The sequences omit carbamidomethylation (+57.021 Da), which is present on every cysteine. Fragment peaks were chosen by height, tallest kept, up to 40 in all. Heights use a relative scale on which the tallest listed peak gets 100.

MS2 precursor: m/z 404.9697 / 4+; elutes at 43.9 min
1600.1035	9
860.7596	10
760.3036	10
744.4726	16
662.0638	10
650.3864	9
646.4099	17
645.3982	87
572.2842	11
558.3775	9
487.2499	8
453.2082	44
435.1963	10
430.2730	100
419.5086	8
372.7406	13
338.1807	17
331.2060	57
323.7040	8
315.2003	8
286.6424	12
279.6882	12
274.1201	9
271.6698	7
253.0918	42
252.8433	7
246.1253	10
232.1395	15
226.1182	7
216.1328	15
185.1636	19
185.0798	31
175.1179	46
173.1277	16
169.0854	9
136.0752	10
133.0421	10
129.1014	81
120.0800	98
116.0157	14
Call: SIHDFCLVSKVVGR
Certainty: very strong
Modified residues: only the fixed ones
Chemical formula: C71H117N21O20S
Calculated mass: 1615.8504 Da
Precursor error: -0.5 ppm
Intensity explained: 69%
From protein: Kunitz-type protease inhibitor 2 (SPINT2, O43291)
Protein positions: 33-46
Residues whose order the peaks leave open: S1-H3, F5-C6
Fragment matches:
mz,ion
175.1179,y1
232.1395,y2
331.2060,y3
430.2730,y4
558.3775,y5
279.6882,y5++
645.3982,y6
744.4726,y7
372.7406,y7++
338.1807,b3
453.2082,b4
760.3036,b6
435.1963,b4-H2O
173.1277,a2
216.1328,internal-SK
246.1253,internal-CL-CO
253.0918,internal-HD
274.1201,internal-CL
315.2003,internal-VSK
120.0800,imm. F
133.0421,imm. C(cam)

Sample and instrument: The sample was taken from Homo sapiens. Recorded for this sample: material: urine; method: MStern blot, Q Exactive, 75 min gradient, DDA. The protein sample was treated with trypsin for digestion. Precursor fragmentation: HCD.